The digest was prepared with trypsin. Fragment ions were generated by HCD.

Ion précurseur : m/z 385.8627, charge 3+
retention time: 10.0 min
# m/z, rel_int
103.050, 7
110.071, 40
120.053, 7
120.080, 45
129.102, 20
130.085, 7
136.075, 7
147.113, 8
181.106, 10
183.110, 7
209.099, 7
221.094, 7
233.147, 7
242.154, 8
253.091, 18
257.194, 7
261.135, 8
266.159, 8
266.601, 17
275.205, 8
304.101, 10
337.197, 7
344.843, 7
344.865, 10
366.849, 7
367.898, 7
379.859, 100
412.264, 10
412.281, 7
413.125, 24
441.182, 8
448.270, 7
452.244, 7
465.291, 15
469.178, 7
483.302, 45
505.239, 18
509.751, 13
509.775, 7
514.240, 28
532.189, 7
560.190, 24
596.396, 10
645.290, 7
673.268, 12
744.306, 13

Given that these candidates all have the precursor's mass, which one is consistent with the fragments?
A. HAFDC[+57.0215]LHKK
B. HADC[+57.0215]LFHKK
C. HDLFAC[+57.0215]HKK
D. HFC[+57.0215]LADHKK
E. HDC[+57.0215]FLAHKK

Best fit: E
For the b and y ions, the match counts are 8 for A, 8 for B, 9 for C, 7 for D and 15 for E.

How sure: confident, 99%
Annotation: {"379.86": "p-18^3", "120.08": "immonium F", "483.30": "y4", "110.07": "immonium H", "413.13": "b3", "560.19": "b4", "129.10": "y1-18", "253.09": "b2", "505.24": "b8^2", "465.29": "y4-18", "509.75": "y8^2", "744.31": "b6", "673.27": "b5", "412.26": "y3", "596.40": "y5", "266.16": "internal HK", "441.18": "b7^2", "147.11": "y1", "242.15": "y4^2", "275.21": "y2", "130.09": "y1-17", "257.19": "y2-18", "337.20": "internal AHK", "452.24": "y7^2"}